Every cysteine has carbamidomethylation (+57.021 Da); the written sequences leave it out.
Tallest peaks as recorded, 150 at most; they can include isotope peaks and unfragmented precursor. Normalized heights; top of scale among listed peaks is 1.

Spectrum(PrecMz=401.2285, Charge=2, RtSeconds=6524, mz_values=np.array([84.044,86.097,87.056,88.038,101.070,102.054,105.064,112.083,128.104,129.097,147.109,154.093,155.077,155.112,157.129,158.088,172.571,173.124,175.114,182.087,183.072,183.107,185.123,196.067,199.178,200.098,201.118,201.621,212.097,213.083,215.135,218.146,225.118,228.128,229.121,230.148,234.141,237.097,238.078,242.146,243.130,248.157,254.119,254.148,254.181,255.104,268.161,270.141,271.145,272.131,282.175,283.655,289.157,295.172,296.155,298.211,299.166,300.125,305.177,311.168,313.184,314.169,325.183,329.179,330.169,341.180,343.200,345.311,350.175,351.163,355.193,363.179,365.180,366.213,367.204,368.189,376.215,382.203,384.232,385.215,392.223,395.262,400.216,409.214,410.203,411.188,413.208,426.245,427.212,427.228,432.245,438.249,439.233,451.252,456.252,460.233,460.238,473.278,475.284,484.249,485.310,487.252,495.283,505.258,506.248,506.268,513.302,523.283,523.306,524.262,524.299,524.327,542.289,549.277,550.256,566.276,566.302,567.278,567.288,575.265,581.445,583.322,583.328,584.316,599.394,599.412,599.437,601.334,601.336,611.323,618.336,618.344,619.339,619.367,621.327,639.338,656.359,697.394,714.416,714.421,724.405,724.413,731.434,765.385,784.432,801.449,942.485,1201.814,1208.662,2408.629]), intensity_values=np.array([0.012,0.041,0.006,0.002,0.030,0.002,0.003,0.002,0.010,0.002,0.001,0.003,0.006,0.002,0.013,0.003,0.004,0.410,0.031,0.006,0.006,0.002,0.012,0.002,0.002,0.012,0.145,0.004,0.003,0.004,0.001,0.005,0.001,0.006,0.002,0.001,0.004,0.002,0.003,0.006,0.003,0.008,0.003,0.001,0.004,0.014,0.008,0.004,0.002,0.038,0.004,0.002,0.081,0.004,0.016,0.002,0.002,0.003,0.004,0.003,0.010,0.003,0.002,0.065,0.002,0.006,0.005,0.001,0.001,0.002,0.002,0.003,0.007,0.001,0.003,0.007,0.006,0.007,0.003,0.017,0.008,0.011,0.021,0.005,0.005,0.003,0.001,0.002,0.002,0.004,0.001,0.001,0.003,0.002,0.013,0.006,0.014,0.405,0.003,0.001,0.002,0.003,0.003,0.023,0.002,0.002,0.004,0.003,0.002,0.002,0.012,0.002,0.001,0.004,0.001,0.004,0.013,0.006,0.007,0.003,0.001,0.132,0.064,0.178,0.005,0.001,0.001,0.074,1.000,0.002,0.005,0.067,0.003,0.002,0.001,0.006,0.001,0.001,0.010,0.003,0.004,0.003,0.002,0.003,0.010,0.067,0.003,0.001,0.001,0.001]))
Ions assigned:
| m/z | ion |
|---|---|
| 289.16 | y2 |
| 473.28 | y4 |
| 601.34 | y5 |
| 714.42 | y6 |
| 329.18 | b3 |
| 513.30 | b5 |
| 272.13 | y2-NH3 |
| 385.22 | y3-NH3 |
| 456.25 | y4-NH3 |
| 584.32 | y5-NH3 |
| 697.39 | y6-NH3 |
| 311.17 | b3-H2O |
| 382.20 | b4-H2O |
| 495.28 | b5-H2O |
| 485.31 | a5 |
| 392.22 | precursor-H2O++ |
| 427.23 | internal-QALN |
| 84.04 | imm Q-NH3 |
| 86.10 | imm L/I |
| 87.06 | imm N |
| 101.07 | imm Q |
Sequence: SIQALNR
Probability correct: 95%
Intensity explained: 56% | Stretches of unproven order: A4-L5, N6-R7

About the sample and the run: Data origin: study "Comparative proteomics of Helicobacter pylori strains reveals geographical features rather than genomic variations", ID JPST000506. Sample conditions: organism: Helicobacter pylori. The digesting enzyme was trypsin.